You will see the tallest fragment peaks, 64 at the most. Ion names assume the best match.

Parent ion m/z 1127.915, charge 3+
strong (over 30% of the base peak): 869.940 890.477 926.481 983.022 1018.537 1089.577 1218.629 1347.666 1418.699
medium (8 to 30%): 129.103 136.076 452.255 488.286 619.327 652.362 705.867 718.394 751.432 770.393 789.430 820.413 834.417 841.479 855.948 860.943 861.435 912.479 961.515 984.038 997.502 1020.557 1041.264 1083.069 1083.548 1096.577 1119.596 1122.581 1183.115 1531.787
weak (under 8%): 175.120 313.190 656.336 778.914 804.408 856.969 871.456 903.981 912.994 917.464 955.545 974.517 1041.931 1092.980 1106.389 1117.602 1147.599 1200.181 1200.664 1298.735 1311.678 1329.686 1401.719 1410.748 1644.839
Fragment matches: none
Sequence: no confident match
Neutral mass: 3380.723 Da

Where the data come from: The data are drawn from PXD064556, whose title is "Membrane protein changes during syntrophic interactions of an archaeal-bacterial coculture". The study covers Nitratidesulfovibrio vulgaris str. Hildenborough and Methanococcus maripaludis S2. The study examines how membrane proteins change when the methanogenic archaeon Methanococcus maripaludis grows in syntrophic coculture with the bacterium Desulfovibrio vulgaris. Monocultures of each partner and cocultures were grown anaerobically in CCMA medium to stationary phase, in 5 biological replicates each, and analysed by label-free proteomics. Digestion of the proteins employed trypsin. The instrument in this experiment was Orbitrap Exploris 480; ions were fragmented by HCD.